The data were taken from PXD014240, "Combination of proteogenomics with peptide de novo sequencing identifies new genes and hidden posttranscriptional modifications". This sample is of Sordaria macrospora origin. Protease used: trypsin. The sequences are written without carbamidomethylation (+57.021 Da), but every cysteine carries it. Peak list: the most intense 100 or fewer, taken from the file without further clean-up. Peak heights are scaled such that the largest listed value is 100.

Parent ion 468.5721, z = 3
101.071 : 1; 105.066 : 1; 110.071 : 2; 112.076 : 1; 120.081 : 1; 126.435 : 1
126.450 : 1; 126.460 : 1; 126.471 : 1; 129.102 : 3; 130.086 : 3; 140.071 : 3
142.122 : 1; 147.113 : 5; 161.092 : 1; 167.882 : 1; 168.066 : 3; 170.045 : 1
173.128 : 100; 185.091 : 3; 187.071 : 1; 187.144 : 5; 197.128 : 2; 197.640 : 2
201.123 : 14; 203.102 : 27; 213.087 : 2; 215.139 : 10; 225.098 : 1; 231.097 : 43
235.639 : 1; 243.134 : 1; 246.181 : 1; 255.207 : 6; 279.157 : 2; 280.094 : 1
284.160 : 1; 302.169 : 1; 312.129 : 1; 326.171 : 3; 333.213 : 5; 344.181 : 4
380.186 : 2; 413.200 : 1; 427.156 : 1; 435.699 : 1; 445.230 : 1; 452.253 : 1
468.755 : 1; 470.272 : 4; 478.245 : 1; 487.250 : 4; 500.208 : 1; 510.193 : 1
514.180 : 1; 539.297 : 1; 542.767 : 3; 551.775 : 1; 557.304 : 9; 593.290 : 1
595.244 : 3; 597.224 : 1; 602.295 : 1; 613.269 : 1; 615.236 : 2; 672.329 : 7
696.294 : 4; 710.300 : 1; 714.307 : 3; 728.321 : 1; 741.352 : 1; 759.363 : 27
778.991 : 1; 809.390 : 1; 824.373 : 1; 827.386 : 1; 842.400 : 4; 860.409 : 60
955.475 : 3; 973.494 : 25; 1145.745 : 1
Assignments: {"147.113": "y1", "246.181": "y2", "333.213": "y3", "470.272": "y4", "235.639": "y4++", "557.304": "y5", "279.157": "y5++", "672.329": "y6", "759.363": "y7", "380.186": "y7++", "860.409": "y8", "973.494": "y9", "487.250": "y9++", "551.775": "y10++", "602.295": "y11++", "201.123": "b2", "302.169": "b3", "129.102": "y1-H2O", "130.086": "y1-NH3", "539.297": "y5-H2O", "741.352": "y7-H2O", "842.400": "y8-H2O", "955.475": "y9-H2O", "478.245": "y9-H2O++", "542.767": "y10-H2O++", "593.290": "y11-H2O++", "284.160": "b3-H2O", "413.200": "b4-H2O", "173.128": "a2", "187.144": "internal IT-CO", "197.128": "internal IT-H2O", "203.102": "internal TE-CO", "213.087": "internal TE-H2O", "215.139": "internal IT", "225.098": "internal SH", "231.097": "internal TE", "243.134": "internal EI", "312.129": "internal SHS", "326.171": "internal ITE-H2O", "344.181": "internal ITE", "427.156": "internal SDSH", "445.230": "internal TEIT", "110.071": "Imm-H"}
What it could be:
  SITEITSDSHSVK (99%)
Mods: none
Elemental formula: C58H98N16O24
Monoisotopic mass: 1402.6940 Da
Mass error: +0.3 ppm
Explained intensity: 89%
Species: Sordaria macrospora
Residues the ladder does not order: S1-I2